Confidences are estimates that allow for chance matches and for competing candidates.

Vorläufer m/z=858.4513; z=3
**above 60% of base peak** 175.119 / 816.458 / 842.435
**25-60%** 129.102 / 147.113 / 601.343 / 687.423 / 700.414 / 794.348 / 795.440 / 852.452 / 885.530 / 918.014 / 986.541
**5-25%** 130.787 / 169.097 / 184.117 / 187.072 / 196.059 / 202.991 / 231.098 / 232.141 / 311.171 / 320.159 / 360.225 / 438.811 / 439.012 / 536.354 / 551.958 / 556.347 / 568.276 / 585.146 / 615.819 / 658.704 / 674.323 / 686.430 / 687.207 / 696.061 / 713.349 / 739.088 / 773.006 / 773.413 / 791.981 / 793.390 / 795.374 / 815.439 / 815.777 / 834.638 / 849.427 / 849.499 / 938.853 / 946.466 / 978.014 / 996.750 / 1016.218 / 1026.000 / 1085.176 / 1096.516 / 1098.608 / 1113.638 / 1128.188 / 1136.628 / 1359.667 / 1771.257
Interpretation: ETEELHHDRVTLEVGKVIQQGR (99%)
Mods: none | Formula: C109H181N35O37 | Matched intensity: 34% | Cleavages seen: 14 of 21 | Protein match: Endothelial differentiation-related factor 1 (EDF1, O60869) | Protein positions: 64-85 | Measured neutral mass: 2572.332 Da
Matched peaks: y1 (175.119), y2 (232.141), y5 (601.343), y6 (700.414), y8 (885.530), y10 (1113.638), y14^2 (791.981), y15^2 (849.499), y16^2 (918.014), y17^2 (986.541), y21^3 (815.439), b2 (231.098), b11^2 (674.323), b13^2 (795.374), y19-18^2 (1098.608), b17-18^2 (978.014), precursor-18^3 (852.452), y21^3 13C (815.777)

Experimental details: Sample species: Homo sapiens. Sample conditions: clinical group: histologically normal; time: fetal; material: ovary; extract: basic reversed-phase peptide fractionation; method: basic reversed-phase fractionation, LTQ Orbitrap Elite; fraction: 12. Digestion enzyme: trypsin. Fragmentation | HCD.